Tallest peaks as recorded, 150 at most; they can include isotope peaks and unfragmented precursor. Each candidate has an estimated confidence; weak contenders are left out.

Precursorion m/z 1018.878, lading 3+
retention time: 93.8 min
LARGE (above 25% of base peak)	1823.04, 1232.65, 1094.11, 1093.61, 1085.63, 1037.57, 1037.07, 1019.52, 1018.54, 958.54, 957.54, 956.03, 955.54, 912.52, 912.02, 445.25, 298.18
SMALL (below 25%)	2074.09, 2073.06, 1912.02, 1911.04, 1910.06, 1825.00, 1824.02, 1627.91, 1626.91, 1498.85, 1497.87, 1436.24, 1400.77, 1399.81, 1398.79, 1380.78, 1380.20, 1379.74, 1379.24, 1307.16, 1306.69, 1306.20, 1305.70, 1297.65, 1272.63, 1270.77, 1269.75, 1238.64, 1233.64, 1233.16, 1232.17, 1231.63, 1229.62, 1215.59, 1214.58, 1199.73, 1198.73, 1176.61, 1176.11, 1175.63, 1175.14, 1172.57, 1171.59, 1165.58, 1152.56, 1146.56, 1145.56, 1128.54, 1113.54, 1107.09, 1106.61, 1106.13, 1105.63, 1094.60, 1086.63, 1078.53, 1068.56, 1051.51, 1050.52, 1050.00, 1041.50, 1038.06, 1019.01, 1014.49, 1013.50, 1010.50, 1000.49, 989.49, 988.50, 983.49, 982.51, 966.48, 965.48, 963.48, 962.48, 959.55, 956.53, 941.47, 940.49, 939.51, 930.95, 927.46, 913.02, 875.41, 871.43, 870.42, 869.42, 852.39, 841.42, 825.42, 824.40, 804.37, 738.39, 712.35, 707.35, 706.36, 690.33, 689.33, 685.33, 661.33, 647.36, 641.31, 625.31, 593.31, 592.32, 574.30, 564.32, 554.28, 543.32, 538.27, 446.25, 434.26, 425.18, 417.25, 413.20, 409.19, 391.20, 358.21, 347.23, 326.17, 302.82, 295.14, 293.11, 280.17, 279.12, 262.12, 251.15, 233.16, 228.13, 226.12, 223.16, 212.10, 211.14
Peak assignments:
| m/z | ion |
|---|---|
| 211.14 | int(PI) |
| 212.10 | int(PN) |
| 262.12 | int(FN) |
| 280.17 | b3-H2O |
| 295.14 | int(FF) |
| 298.18 | b3 |
| 326.17 | int(PVE) |
| 347.23 | y3 |
| 391.20 | int(NYL) |
| 409.19 | int(FFN) |
| 413.20 | int(SPVE) |
| 417.25 | a4 |
| 434.26 | y4 |
| 445.25 | b4 |
| 446.25 | b4 M+1 |
| 538.27 | int(FNYL) |
| 543.32 | y10++ |
| 554.28 | int(PVEVE) |
| 564.32 | a5 |
| 574.30 | b5-H2O |
| 592.32 | b5 |
| 647.36 | y6 |
| 689.33 | b6-NH3 |
| 690.33 | b6-NH3 M+1 |
| 706.36 | b6 |
| 707.35 | b6 M+1 |
| 852.39 | b7-NH3 |
| 869.42 | b7 |
| 870.42 | b7 M+1 |
| 871.43 | b7 M+2 |
| 912.02 | y17++ |
| 912.52 | y17++ M+1 |
| 913.02 | y17++ M+2 |
| 955.54 | y18++ |
| 956.03 | y18++ M+1 |
| 956.53 | y18++ M+2 |
| 957.54 | y9 |
| 958.54 | y9 M+1 |
| 965.48 | b8-NH3 |
| 966.48 | b8-NH3 M+1 |
| 982.51 | b8 |
| 1037.07 | y19++ |
| 1037.57 | y19++ M+1 |
| 1038.06 | y19++ M+2 |
| 1085.63 | y10 |
| 1086.63 | y10 M+1 |
| 1093.61 | y20++ |
| 1094.11 | y20++ M+1 |
| 1128.54 | b9-NH3 |
| 1145.56 | b9 |
| 1146.56 | b9 M+1 |
| 1175.14 | y21++ |
| 1198.73 | y11 |
| 1199.73 | y11 M+1 |
| 1214.58 | b10-H2O |
| 1215.59 | b10-NH3 |
| 1232.17 | y22++ |
| 1269.75 | y12 |
| 1305.70 | y23++ |
| 1306.20 | y23++ M+1 |
| 1306.69 | y23++ M+2 |
| 1379.24 | y24++ |
| 1379.74 | y24++ M+1 |
| 1380.78 | y13-H2O |
| 1398.79 | y13 |
| 1399.81 | y13 M+1 |
| 1497.87 | y14 |
| 1626.91 | y15 |
| 1627.91 | y15 M+1 |
| 1823.04 | y17 |
| 1910.06 | y18 |
Possible sequences:
1. SPIFFNYLYSPVEVEALKPNVNVSSLK (99%)
PTMs: none; Theoretical neutral mass: 3053.6114 Da; Share of listed intensity explained: 64%; Cleavages seen: 18 of 26; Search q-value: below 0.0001; Protein: Myotubularin-related protein 13 (Sbf2, E9PXF8); Position in protein: 1575-1601; Observed mass: 3053.612 Da; Residues the ladder does not order: S1-I3, P11-V12, P19-V21, N22-V23, S25-K27

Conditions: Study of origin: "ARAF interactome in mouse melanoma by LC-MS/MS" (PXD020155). Sample origin: Mus musculus. Conditions of this sample: strain: NRAS-mutated mouse melanoma cells; material: cultured melanoma cells; medium: HAM F-12 with 10% fetal bovine serum; extract: anti-ARAF immunoprecipitation, on-bead tryptic digest. Proteins were proteolysed with trypsin. Instrument = Q Exactive HF-X; fragmentation = HCD.